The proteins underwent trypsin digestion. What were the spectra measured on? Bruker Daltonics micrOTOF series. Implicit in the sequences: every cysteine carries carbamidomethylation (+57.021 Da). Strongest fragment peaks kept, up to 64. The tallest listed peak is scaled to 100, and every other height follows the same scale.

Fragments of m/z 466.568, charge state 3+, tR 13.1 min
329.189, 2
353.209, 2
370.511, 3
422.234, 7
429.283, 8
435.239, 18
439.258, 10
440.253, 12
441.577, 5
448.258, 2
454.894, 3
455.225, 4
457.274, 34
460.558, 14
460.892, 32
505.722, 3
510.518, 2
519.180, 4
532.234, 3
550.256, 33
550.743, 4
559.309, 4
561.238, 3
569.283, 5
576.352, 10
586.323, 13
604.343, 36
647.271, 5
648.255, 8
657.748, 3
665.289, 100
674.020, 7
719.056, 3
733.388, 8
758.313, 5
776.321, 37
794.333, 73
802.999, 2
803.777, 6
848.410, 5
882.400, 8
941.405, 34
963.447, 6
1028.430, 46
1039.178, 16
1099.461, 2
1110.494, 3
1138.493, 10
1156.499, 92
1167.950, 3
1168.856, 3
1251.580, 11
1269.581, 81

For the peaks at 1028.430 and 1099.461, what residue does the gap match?
Delta = 71.031; match: alanine (A) (residue mass 71.037).

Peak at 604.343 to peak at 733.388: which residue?
The two peaks differ by 129.045; this matches glutamate (E), residue mass 129.043.

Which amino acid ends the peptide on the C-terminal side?
K, that is, lysine.

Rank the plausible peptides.
KLGASFEDDCKK
Confidence: 99%

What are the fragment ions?
mz,ion
435.239,y3
550.256,y4
665.289,y5
794.333,y6
941.405,y7
1028.430,y8
1099.461,y9
1156.499,y10
1269.581,y11
457.274,b5
604.343,b6
733.388,b7
848.410,b8
963.447,b9
1251.580,b11
647.271,y5-18
648.255,y5-17
776.321,y6-18
505.722,y8-18^2+
1138.493,y10-18
439.258,b5-18
440.253,b5-17
586.323,b6-18
429.283,a5
576.352,a6
460.558,precursor-18^3+
460.892,precursor-17^3+